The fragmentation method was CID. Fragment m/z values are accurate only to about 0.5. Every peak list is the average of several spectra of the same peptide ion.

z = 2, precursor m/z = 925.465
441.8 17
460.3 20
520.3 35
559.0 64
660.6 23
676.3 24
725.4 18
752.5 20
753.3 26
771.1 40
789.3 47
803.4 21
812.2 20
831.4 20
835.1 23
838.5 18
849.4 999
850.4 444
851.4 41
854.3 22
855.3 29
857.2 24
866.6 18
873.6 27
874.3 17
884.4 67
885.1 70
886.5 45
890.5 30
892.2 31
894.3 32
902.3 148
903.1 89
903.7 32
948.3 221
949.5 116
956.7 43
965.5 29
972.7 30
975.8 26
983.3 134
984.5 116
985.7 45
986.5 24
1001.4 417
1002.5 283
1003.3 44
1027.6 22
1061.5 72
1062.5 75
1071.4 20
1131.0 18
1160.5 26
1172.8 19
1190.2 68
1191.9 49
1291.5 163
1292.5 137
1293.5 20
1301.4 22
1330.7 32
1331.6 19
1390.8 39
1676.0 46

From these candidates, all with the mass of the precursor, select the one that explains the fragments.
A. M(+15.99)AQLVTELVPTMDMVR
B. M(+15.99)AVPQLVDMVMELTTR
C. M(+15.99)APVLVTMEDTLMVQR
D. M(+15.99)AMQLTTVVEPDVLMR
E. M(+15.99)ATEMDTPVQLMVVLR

Best fit: A

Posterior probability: 0.99
Fragment matches: 520.3 is y4, 849.4 is y7, 948.3 is y8, 1061.5 is y9, 1291.5 is y11, 559.0 is b5, 789.3 is b7, 902.3 is b8, 1001.4 is b9, 1330.7 is b12, 831.4 is y7-H2O, 771.1 is b7-H2O, 884.4 is b8-H2O, 983.3 is b9-H2O, 850.4 is y7 iso1, 1002.5 is b9 iso1, 1292.5 is y11 iso1, 1331.6 is b12 iso1